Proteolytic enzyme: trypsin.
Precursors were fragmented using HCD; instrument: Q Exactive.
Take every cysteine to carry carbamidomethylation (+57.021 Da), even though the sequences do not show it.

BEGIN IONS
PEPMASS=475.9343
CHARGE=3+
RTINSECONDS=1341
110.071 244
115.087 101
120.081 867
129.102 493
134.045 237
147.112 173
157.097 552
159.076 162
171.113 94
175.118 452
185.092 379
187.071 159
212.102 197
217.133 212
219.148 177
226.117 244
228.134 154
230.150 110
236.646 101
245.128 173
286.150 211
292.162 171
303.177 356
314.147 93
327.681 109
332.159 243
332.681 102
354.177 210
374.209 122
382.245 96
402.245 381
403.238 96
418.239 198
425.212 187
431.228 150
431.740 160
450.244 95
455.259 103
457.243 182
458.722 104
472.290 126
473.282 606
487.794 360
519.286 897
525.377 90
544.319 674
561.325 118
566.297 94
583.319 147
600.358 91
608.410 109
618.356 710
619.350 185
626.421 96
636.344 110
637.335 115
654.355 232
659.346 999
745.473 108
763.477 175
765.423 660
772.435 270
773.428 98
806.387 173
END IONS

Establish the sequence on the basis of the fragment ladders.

With a charge of 3+, the precursor at m/z 475.9343 amounts to 1424.781 Da as a neutral molecule.

y ladder, starting at 19.018 for water plus a proton, read from the C-terminus:
y1 175.118: +156.100 = R
y2 303.177: +128.059 = Q
y3 402.245: +99.068 = V
y4 473.282: +71.037 = A
y5 544.319: +71.037 = A
y6 659.346: +115.027 = D
y7 772.435: +113.089 = L/I
From the last y ion to the whole peptide (MH+): 653.35 = a gap (residues unknown)

From a start of one proton (1.007), the b ions read from the N-terminal end:
b2 230.150: +229.143 = possibly K + T (order not shown)
b4 455.259: +225.109 = possibly P + Q (order not shown)
b5 583.319: +128.060 = Q
b6 654.355: +71.036 = A

Combined: <229.143><225.109>QALDAAVQR. These steps give only the mass of each gap. L is written for L/I.

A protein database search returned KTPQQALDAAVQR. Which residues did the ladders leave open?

229.143: KT, 229.143 by calculation
225.109: PQ, 225.111 by calculation
Whole peptide: calculated 1424.774 Da, measured 1424.781.

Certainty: very high
Explained peaks: y1 175.118 | y2 303.177 | y3 402.245 | y4 473.282 | y5 544.319 | y6 659.346 | y7 772.435 | b2 230.150 | b4 455.259 | b4(2+) 228.134 | b5 583.319 | b5(2+) 292.162 | b6 654.355 | b6(2+) 327.681 | y2-NH3 286.150 | b5-NH3 566.297 | b6-H2O 636.344 | b6-NH3 637.335 | int. PQQ 354.177 | int. PQQA 425.212